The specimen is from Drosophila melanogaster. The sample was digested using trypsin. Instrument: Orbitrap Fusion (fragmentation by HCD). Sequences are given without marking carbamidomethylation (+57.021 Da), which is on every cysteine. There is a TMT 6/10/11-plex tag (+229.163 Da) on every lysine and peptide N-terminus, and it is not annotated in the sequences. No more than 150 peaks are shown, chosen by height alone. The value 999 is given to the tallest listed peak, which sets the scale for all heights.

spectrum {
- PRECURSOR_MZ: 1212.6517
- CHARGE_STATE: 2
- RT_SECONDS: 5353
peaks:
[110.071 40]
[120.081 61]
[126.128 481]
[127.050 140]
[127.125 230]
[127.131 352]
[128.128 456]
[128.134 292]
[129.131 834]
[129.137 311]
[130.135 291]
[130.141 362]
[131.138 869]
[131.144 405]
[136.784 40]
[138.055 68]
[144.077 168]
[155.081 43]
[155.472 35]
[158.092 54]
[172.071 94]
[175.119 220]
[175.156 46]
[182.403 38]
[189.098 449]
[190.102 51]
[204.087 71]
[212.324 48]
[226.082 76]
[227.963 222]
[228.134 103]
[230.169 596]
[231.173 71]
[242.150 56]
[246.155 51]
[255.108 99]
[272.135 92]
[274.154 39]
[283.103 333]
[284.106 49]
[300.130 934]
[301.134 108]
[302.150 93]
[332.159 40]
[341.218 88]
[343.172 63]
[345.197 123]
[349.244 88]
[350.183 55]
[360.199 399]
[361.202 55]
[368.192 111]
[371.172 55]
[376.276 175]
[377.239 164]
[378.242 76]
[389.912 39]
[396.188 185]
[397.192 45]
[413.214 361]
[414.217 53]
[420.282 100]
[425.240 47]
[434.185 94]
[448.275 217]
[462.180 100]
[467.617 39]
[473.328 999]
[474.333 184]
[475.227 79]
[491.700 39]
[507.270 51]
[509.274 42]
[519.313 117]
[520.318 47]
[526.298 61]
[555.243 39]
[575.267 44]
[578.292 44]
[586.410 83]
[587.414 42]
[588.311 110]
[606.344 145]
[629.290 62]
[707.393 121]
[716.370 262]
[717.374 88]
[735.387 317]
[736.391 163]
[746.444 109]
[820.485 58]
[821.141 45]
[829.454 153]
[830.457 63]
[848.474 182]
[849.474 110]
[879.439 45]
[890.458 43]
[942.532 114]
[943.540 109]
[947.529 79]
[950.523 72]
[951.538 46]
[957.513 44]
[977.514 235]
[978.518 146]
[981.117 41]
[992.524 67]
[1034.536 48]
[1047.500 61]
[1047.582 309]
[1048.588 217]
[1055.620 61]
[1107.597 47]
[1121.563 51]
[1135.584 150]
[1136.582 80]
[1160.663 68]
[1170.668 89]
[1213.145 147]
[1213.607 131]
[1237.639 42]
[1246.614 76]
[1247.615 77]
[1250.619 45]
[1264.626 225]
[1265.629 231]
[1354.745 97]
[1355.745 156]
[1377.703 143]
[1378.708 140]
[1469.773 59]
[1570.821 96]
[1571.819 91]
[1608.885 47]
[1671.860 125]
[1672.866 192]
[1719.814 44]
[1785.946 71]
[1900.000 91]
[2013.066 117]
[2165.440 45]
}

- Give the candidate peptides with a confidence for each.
  FAASELEGTELPGFCLPK
Assignment confidence: very strong

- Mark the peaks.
  120.081  imm(F)
126.128  reporter ion
127.125  reporter ion
127.131  reporter ion
128.128  reporter ion
128.134  reporter ion
129.131  reporter ion
129.137  reporter ion
130.135  reporter ion
130.141  reporter ion
131.138  reporter ion
131.144  reporter ion
230.169  whole tag
231.173  whole tag isotope
302.150  int PGF
349.244  a1
371.172  int CLP
376.276  y1
377.239  b1
378.242  b1 isotope
420.282  a2
448.275  b2
462.180  int PGFC
473.328  y2
474.333  y2 isotope
519.313  b3
520.318  b3 isotope
575.267  int PGFCL
586.410  y3
587.414  y3 isotope
606.344  b4
707.393  a5
735.387  b5
736.391  b5 isotope
746.444  y4
848.474  b6
849.474  b6 isotope
977.514  b7
978.518  b7 isotope
1034.536  b8
1047.582  y7
1048.588  y7 isotope
1135.584  b9
1136.582  b9 isotope
1160.663  y8
1246.614  b10-H2O
1247.615  b10-H2O isotope
1264.626  b10
1265.629  b10 isotope
1377.703  b11
1378.708  b11 isotope
1672.866  y13-NH3

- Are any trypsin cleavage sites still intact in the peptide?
  The peptide contains none.

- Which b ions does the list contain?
  b1, b2, b3, b4, b5, b6, b7, b8, b9, b10 and b11.